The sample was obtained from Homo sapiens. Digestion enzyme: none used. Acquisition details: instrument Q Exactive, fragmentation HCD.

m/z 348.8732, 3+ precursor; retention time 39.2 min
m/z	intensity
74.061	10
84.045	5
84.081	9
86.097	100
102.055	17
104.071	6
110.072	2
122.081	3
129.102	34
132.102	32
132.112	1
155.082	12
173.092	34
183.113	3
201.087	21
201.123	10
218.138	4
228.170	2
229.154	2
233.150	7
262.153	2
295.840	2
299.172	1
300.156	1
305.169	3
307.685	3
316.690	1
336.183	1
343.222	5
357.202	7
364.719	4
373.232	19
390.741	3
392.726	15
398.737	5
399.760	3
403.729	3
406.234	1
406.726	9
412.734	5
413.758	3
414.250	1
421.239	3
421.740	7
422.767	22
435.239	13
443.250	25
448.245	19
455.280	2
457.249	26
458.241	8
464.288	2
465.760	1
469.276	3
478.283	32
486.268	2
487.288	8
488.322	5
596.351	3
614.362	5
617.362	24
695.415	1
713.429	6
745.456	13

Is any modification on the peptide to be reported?
No.

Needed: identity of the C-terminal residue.
Leucine or isoleucine (L/I).

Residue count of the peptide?
The peptide is 9 residues long.

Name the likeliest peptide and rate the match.
AEVKERVTL
Assignment confidence: firm
Not ruled out: nothing close

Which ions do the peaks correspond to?
86.097 imm. L/I
173.092 a2
132.102 y1
478.283 y8-H2O++
617.362 y5
422.767 y7++
201.087 b2
373.232 y6++
102.055 imm. E
745.456 y6
74.061 imm. T
201.123 int. VT
84.081 imm. K-NH3
487.288 y8++
233.150 y2
357.202 b6++
84.045 imm. E-H2O
488.322 y4
364.719 y6-NH3++
183.113 int. VT-H2O
413.758 y7-H2O++
486.268 int. ERVT
228.170 int. VK
414.250 y7-NH3++
300.156 b3